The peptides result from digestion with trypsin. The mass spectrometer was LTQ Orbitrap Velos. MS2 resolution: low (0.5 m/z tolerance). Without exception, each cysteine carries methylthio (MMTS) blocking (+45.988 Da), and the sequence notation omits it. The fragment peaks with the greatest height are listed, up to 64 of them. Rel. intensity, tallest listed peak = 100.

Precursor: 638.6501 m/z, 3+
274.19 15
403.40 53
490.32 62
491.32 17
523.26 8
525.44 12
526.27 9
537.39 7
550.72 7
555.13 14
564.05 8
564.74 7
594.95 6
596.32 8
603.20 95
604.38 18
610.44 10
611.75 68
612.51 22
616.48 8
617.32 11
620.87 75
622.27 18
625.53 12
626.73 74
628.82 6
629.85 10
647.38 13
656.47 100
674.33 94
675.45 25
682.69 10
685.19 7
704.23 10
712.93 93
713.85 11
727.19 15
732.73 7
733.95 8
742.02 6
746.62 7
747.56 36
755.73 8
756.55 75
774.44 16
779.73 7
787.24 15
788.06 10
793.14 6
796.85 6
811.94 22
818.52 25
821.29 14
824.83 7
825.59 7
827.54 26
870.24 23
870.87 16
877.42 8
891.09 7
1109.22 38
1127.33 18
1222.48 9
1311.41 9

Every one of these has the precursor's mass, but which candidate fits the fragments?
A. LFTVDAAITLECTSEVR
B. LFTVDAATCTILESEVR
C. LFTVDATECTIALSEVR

The answer is LFTVDATECTIALSEVR, option C.

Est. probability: 0.99
Labelled peaks:
656.47 b12++
603.20 y5
674.33 y6
712.93 b13++
756.55 b14++
620.87 b11++
611.75 b11-H2O++
490.32 y4
403.40 y3
747.56 b14-H2O++
827.54 y15++
818.52 y15-H2O++
675.45 y6 isotope
870.24 b16++
811.94 b15-H2O++
604.38 y5 isotope
1127.33 b10
491.32 y4 isotope
274.19 y2
787.24 y7
727.19 y13++
821.29 b15++
555.13 b10-H2O++
647.38 b6 or b12-H2O++
1222.48 b11-H2O
1311.41 b12
877.42 b8
564.05 b10++